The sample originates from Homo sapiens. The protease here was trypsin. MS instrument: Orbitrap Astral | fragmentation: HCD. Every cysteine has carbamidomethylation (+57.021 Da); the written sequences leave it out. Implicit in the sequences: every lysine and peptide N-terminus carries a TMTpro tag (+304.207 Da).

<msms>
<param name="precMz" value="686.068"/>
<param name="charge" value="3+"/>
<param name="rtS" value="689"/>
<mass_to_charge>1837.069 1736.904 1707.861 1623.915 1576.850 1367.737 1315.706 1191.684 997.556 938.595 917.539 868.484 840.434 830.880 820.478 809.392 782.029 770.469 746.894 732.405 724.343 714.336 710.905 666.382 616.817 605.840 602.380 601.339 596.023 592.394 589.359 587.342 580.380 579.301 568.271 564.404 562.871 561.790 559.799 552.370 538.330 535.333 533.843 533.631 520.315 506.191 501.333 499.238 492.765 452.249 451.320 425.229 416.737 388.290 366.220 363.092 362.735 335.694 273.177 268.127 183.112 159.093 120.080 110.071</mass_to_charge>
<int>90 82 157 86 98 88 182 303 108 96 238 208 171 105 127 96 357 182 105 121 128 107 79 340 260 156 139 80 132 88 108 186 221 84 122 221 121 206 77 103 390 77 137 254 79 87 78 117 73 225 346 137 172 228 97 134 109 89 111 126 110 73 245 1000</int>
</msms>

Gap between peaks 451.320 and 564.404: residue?
The interval measures 113.084 and matches leucine or isoleucine (L/I), residue mass 113.084.

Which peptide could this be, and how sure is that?
- M[Oxidation]LTPAFHFNILK (confidence 99%)

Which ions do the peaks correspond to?
110.071: imm(H)
120.080: imm(F)
451.320: y1
452.249: b1
501.333: b2-CH4SO
538.330: y6++
559.799: b7++
564.404: y2
602.380: b3-CH4SO
666.382: b3
714.336: int PAFHFN
746.894: b10++
770.469: b5-CH4SO
917.539: b6-CH4SO
938.595: y5
1315.706: b9-CH4SO